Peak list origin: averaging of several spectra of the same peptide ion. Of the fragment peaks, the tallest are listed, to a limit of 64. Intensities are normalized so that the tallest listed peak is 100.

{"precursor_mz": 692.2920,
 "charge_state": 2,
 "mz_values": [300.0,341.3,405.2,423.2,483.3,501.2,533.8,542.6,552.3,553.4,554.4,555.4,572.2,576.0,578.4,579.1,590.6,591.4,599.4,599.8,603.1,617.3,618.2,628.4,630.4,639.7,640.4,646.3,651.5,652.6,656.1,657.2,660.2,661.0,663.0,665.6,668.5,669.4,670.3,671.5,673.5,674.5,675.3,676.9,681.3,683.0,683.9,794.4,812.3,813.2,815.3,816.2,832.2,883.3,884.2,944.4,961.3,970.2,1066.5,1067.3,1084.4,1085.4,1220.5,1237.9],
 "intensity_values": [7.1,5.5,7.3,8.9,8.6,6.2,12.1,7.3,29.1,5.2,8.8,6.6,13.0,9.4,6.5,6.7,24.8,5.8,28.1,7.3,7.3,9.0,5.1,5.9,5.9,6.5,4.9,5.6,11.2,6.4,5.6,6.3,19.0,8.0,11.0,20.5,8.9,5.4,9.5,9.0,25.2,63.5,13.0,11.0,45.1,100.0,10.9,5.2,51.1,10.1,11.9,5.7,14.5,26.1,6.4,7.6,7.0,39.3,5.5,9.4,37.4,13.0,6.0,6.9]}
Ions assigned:
423.2	y3 +EM[+15.9949]K
552.3	y4 +E
681.3	y5 +E
812.3	y6 +M
883.3	y7 +A
970.2	y8 +S
1084.4	y9 +N
542.6	y9++
599.4	y10++ +L
300.0	b3 +DAL
501.2	b5 +NS
572.2	b6 +A
832.2	b8 +ME
961.3	b9 +E
405.2	y3-H2O
794.4	y6-H2O
1066.5	y9-H2O
1067.3	y9-NH3
533.8	y9-H2O++
483.3	b5-H2O
815.3	b8-NH3
944.4	b9-NH3
1220.5	b11-NH3
683.0	precursor-H2O++
553.4	y4 isotope
813.2	y6 isotope
816.2	b8-NH3 isotope
884.2	y7 isotope
1085.4	y9 isotope
Possible peptides:
* DALNSAMEEEM[+15.9949]K - 0.99
PTMs: oxidation on M11; Intensity explained: 58%; Organism: Schizosaccharomyces pombe; Order taken from the database: D1-A2, E10-K12

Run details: The biological material was derived from Schizosaccharomyces pombe. Fragmentation was done with CID. Fragment m/z values are accurate only to about 0.5.